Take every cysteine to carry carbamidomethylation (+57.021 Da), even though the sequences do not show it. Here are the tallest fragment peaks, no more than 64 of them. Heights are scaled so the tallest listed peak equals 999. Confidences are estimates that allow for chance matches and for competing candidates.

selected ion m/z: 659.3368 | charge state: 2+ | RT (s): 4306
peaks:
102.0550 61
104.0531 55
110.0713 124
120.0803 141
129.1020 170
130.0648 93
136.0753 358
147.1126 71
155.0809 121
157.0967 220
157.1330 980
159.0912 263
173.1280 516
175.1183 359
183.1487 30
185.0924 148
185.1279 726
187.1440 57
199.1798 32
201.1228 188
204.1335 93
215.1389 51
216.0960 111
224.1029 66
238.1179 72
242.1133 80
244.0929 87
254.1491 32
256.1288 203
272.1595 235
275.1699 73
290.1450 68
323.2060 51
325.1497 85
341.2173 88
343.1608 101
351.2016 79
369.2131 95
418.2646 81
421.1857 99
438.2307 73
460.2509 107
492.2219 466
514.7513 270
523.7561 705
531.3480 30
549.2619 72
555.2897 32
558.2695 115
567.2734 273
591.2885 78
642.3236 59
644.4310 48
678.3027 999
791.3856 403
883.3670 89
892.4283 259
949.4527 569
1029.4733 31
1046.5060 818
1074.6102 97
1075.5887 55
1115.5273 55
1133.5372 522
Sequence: AISPGTLWAMDR (almost certain)
Mods: none
Theoretical neutral mass: 1316.6547 Da
Precursor mass error: +3.3 ppm
Bond coverage: 10 of 11
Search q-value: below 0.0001
Observed mass: 1316.659 Da
Order taken from the database: A1-I2
Labelled peaks: y1 (175.1183) | y2 (290.1450) | y3 (421.1857) | y4 (492.2219) | y5 (678.3027) | y6 (791.3856) | y7 (892.4283) | y8 (949.4527) | y9 (1046.5060) | y9^2 (523.7561) | y10 (1133.5372) | y10^2 (567.2734) | b2 (185.1279) | b3 (272.1595) | b4 (369.2131) | y9-NH3 (1029.4733) | y9-H2O^2 (514.7513) | y10-H2O (1115.5273) | y10-H2O^2 (558.2695) | b3-H2O (254.1491) | b4-H2O (351.2016) | a2 (157.1330) | a4 (341.2173) | int. PG (155.0809) | int. SP-CO (157.0967) | int. IS-CO (173.1280) | int. SP (185.0924) | int. TL-CO (187.1440) | int. IS (201.1228) | int. TL (215.1389) | int. SPG-H2O (224.1029) | int. PGT-H2O (238.1179) | int. SPG (242.1133) | int. PGT (256.1288) | int. SPGT (343.1608) | int. PGTLW (555.2897) | immonium M (104.0531) | immonium W (159.0912)

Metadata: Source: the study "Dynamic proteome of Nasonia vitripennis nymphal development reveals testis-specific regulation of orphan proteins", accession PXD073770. Sample: Nasonia vitripennis. The proteins were cleaved with trypsin. Tandem mass spectra were obtained on Q Exactive HF.